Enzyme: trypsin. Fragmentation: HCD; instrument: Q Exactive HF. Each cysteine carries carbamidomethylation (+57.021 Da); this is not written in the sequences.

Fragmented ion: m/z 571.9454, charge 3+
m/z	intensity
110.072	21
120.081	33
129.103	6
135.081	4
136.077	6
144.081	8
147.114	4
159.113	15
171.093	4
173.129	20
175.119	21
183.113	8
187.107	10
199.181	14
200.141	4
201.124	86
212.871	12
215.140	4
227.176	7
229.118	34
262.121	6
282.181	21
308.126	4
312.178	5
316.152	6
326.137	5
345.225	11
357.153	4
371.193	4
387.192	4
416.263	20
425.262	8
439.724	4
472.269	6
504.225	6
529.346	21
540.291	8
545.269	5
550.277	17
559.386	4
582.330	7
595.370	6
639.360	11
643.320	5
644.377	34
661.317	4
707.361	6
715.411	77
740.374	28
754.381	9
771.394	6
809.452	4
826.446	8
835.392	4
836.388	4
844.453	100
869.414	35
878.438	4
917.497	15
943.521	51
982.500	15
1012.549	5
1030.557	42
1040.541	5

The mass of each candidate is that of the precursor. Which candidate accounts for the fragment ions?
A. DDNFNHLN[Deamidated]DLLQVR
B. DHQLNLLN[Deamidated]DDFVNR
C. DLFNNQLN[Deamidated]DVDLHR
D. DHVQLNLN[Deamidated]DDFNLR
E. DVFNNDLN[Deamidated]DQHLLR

Answer: C (DLFNNQLN[Deamidated]DVDLHR). Tally of matched b and y ions: 1 for A, 1 for B, 9 for C, 1 for D and 1 for E.

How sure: very strong, 99%
Peaks accounted for: 110.072 [imm. H]; 120.081 [imm. F]; 175.119 [y1]; 201.124 [a2]; 229.118 [b2]; 312.178 [y2]; 357.153 [int NNQ]; 425.262 [y3]; 540.291 [y4]; 639.360 [y5]; 661.317 [y11-NH3++]; 754.381 [y6]; 869.414 [y7]; 982.500 [y8]